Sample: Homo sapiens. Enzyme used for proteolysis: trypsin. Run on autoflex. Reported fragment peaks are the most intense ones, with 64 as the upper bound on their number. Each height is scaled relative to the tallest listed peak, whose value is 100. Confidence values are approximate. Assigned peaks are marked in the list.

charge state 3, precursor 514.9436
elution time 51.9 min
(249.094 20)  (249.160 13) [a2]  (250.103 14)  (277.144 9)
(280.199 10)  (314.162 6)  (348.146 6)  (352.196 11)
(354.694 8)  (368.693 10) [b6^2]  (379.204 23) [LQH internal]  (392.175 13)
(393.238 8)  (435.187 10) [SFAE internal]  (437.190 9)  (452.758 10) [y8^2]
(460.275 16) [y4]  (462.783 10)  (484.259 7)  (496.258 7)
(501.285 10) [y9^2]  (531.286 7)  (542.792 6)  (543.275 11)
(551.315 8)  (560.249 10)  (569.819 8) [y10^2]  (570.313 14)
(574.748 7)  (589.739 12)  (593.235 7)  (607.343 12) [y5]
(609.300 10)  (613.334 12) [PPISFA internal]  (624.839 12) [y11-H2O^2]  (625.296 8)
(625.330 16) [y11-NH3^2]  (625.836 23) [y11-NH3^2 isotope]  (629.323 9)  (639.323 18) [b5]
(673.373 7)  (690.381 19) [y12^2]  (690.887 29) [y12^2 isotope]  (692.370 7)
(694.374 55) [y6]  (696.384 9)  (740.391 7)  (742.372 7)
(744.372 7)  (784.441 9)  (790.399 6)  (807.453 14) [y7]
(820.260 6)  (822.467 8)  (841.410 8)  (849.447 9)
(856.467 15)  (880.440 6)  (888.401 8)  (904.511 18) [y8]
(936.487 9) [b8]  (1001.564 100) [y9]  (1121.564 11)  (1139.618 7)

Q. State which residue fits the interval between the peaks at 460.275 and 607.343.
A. Gap of 147.068 observed, consistent with residue mass 147.068 for phenylalanine (F).

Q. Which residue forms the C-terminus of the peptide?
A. Residue: lysine (K).

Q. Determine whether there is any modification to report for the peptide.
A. The answer is no.

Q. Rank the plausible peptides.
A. YLQHPPISFAELK (high)

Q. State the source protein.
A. Active breakpoint cluster region-related protein (ABR, Q12979), residues 837 to 849.